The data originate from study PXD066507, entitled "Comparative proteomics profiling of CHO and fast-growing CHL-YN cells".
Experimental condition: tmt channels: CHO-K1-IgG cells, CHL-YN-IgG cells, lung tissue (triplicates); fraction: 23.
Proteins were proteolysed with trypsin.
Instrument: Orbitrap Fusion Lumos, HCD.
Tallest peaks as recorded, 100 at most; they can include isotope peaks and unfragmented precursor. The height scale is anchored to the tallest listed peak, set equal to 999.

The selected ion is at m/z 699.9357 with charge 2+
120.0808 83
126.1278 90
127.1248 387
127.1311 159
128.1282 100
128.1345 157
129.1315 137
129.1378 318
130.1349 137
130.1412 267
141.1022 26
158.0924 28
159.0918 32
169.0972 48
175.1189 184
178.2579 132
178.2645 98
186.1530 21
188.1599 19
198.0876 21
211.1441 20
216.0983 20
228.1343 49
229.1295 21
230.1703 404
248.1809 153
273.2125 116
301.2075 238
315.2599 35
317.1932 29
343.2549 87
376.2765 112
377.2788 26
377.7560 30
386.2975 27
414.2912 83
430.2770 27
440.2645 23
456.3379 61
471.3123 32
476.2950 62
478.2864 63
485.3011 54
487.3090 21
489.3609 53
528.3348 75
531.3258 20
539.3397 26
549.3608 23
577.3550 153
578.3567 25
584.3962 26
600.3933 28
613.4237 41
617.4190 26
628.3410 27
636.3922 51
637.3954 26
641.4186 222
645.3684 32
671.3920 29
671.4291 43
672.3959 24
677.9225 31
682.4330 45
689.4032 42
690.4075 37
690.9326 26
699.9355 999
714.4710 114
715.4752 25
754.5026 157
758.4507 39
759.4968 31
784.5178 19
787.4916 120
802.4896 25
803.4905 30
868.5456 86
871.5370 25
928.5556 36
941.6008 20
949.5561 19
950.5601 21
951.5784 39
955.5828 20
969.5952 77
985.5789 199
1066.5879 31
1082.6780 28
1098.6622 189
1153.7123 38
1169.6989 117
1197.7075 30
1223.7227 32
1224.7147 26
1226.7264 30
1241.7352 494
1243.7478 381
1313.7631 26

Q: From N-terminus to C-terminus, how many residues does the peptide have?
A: 12 residues.

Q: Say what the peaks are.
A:
- y1 +R, 175.1189
- y3 +AA, 317.1932
- y4 +L, 430.2770
- y5 +T, 531.3258
- y6 +N, 645.3684
- y7 +L, 758.4507
- y8 +L, 871.5370
- y9 +G, 928.5556
- y10 +G, 985.5789
- y11 +L, 1098.6622
- b1 +[+229.1629]-A, 301.2075
- b2 +L, 414.2912
- b3 +G, 471.3123
- b4 +G, 528.3348
- b5 +L, 641.4186
- b6 +L, 754.5026
- b7 +N, 868.5456
- b8 +T, 969.5952
- b9 +L, 1082.6780
- b10 +A, 1153.7123
- y1-NH3, 158.0924
- y2-NH3, 229.1295
- y6-NH3, 628.3410
- b8-H2O, 951.5784
- a1, 273.2125
- a2, 386.2975
- a5, 613.4237
- a8, 941.6008
- p-H2O++, 690.9326
- p++, 699.9355
- LGG internal, 228.1343
- whole tag, 230.1703
- tag reporter, 126.1278
- tag reporter, 127.1248
- tag reporter, 127.1311
- tag reporter, 128.1282
- tag reporter, 128.1345
- tag reporter, 129.1315
- tag reporter, 129.1378
- tag reporter, 130.1349
- tag reporter, 130.1412

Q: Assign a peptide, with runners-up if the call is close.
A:
1. [+229.1629]-ALGGLLNTLAAR, 99%

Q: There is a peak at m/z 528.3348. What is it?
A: At m/z 528.3348: b4, corresponding to the first 4 residues (ALGG), charge 1+.